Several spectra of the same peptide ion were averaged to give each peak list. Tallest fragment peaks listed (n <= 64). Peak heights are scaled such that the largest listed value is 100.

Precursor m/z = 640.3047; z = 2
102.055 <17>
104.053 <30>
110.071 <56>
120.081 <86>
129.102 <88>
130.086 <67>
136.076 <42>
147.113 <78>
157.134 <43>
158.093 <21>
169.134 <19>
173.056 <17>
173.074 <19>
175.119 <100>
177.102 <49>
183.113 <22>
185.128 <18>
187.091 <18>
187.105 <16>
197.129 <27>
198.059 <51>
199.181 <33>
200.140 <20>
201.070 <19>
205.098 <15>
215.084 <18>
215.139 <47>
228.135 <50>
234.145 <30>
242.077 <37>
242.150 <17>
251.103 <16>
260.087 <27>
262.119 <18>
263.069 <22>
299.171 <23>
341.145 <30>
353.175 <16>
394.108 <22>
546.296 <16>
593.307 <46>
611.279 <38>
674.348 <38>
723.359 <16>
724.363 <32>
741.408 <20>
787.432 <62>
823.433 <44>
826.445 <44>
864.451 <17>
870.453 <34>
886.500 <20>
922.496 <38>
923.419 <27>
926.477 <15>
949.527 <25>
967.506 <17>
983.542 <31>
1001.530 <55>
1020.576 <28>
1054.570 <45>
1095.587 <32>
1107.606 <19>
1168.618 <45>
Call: MM(+15.99)DVIQEIER
Estimated confidence: 50%
Next best: M(+15.99)MDVIQEIER (prob. 50%)
Positional isomers that this scan does not fully resolve.
From protein: Protein phosphatase CheZ (cheZ, P0A9H9) | Taxon: Escherichia coli
Fragment assignments, taking the likeliest candidate: [(102.055, "immonium E"), (104.053, "immonium M"), (158.093, "y1-NH3"), (175.119, "y1"), (215.084, "b2-CH4SO"), (394.108, "b3"), (674.348, "y5"), (787.432, "y6"), (886.500, "y7"), (1001.530, "y8")]

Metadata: Sample organism: Escherichia coli. Peptides were fragmented with HCD.